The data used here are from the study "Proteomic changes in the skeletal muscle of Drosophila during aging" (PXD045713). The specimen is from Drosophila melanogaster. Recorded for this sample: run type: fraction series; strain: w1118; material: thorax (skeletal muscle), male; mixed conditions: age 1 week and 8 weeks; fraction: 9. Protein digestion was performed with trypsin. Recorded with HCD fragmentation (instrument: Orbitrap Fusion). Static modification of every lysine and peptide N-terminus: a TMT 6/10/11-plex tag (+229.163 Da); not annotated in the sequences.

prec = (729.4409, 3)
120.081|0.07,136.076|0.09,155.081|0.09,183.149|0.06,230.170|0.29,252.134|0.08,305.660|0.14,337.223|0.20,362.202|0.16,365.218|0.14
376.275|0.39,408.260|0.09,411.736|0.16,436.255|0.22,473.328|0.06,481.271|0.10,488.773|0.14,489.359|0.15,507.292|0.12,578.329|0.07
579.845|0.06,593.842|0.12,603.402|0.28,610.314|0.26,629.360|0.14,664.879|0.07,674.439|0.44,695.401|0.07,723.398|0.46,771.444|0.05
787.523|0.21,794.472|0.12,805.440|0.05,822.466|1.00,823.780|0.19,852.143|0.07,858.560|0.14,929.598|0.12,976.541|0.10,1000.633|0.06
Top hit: NHELVPGPLAAAIANLK
Confidence: 99%
Share of listed intensity explained: 85%; Cleavages seen: 13 of 16; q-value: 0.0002
Marked peaks:
120.081|0.07 n/a,136.076|0.09 n/a,155.081|0.09 internal PG,183.149|0.06 n/a,230.170|0.29 cleaved tag,252.134|0.08 internal PGP,305.660|0.14 b3²⁺,337.223|0.20 n/a,362.202|0.16 b4²⁺,365.218|0.14 internal PGPL
376.275|0.39 y1,408.260|0.09 n/a,411.736|0.16 b5²⁺,436.255|0.22 internal PGPLA,473.328|0.06 n/a,481.271|0.10 b2,488.773|0.14 b7²⁺,489.359|0.15 y2,507.292|0.12 internal PGPLAA,578.329|0.07 n/a
579.845|0.06 n/a,593.842|0.12 b9²⁺,603.402|0.28 y3,610.314|0.26 b3,629.360|0.14 b10²⁺,664.879|0.07 b11²⁺,674.439|0.44 y4,695.401|0.07 a4,723.398|0.46 b4,771.444|0.05 n/a
787.523|0.21 y5,794.472|0.12 a5,805.440|0.05 b5-NH3,822.466|1.00 b5,823.780|0.19 n/a,852.143|0.07 n/a,858.560|0.14 y6,929.598|0.12 y7,976.541|0.10 b7,1000.633|0.06 y8